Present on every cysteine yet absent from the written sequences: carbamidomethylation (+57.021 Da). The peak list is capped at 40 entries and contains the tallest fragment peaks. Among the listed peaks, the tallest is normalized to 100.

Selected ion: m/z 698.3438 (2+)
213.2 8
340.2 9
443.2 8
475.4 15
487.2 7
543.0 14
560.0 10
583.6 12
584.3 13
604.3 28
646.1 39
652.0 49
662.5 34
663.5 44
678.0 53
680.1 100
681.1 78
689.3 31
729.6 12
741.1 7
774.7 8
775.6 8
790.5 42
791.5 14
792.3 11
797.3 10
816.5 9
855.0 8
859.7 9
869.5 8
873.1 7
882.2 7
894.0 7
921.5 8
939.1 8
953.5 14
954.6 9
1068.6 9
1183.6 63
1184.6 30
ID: not identified
Observed mass: 1394.673 Da

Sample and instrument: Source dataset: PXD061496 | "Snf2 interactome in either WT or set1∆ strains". Sample: Saccharomyces cerevisiae. Sample details: material: Snf2-GFP affinity purification; extract: GFP nanobody pull-down, in-gel trypsin digest. Proteins were proteolysed with trypsin. Recorded on Orbitrap Fusion. The fragment scans are low resolution (about ±0.5 m/z).